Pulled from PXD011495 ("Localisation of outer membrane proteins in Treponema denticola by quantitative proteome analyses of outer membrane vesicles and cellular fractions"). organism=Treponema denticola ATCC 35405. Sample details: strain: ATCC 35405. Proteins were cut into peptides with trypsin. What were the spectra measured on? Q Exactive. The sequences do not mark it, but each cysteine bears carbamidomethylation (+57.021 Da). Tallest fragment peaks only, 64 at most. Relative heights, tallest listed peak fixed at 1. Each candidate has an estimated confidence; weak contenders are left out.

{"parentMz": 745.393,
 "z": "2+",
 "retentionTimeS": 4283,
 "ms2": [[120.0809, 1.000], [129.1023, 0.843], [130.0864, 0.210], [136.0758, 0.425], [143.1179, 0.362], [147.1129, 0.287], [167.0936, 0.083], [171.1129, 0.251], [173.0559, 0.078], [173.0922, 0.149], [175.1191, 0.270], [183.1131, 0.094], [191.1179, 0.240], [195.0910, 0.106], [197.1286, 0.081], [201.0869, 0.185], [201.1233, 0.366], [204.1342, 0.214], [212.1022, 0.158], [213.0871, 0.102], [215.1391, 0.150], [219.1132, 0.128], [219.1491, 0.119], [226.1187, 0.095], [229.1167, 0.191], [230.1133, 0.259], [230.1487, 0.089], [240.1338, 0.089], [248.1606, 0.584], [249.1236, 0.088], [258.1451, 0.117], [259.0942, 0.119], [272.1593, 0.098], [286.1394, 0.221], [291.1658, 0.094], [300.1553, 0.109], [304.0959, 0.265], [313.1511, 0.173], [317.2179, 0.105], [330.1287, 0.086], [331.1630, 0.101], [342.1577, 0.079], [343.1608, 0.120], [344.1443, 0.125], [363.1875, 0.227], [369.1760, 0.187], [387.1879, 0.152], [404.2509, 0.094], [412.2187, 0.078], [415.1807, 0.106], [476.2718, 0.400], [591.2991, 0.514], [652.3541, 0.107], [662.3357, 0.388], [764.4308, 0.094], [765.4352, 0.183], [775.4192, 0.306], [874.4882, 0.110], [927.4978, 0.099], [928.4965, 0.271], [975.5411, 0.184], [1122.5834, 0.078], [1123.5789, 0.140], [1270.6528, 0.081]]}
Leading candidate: DGITQTVLADLDTK
Confidence: very high, 99%
Close rivals: none
Mods: none | Elemental formula: C63H108N16O25 | Matched intensity: 43% | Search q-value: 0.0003 | Protein: Outer membrane protein beta-barrel domain-containing protein (TDE_2508, Q73JV3) | Location: 225-238 | Precursor neutral mass: 1488.771 Da | Order not shown by the fragments: D1-G2
Peak annotations:
129.1023,y1-H2O
130.0864,y1-NH3
147.1129,y1
173.0559,b2
230.1487,y2-H2O
248.1606,y2
258.1451,a3
272.1593,int GIT
286.1394,b3
300.1553,int LAD
313.1511,int TQT-H2O
331.1630,int TQT
344.1443,int DLD
363.1875,y3
369.1760,b4-H2O
387.1879,b4
415.1807,int ADLD
476.2718,y4
591.2991,y5
662.3357,y6
775.4192,y7
874.4882,y8
975.5411,y9